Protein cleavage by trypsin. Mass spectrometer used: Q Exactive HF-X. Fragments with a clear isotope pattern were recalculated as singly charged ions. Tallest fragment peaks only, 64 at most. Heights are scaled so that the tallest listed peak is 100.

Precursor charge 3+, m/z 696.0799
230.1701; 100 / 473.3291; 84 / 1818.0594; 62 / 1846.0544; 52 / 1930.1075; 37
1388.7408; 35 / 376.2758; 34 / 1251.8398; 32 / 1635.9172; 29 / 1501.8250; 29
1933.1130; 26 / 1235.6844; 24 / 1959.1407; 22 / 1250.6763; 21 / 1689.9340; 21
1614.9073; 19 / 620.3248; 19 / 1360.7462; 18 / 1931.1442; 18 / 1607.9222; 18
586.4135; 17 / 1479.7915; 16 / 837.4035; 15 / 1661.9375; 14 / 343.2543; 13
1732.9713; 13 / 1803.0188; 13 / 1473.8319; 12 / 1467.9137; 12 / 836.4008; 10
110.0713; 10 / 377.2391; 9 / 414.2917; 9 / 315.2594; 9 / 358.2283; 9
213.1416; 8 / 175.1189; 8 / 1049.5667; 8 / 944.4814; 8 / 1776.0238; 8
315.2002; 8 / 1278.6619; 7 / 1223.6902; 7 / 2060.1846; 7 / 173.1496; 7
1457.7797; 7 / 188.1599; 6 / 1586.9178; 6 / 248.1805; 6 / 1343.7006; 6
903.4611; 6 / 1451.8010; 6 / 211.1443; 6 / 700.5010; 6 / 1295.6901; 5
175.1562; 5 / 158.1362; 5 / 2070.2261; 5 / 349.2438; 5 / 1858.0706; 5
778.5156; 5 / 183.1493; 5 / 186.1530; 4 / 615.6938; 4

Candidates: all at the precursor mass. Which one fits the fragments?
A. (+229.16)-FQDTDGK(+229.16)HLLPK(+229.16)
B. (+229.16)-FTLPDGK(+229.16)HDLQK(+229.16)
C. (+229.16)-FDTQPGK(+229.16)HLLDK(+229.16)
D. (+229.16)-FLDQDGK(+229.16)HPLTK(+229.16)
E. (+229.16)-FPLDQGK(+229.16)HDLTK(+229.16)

Answer A: (+229.16)-FQDTDGK(+229.16)HLLPK(+229.16). Per candidate, the matched b and y ions number 7 for A, 2 for B, 2 for C, 2 for D and 2 for E.

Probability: 99%
Peak annotations: 110.07 imm(H); 230.17 tag ion; 349.24 a1; 376.28 y1; 377.24 b1; 473.33 y2; 586.41 y3; 620.32 b3; 836.40 b5; 1250.68 b7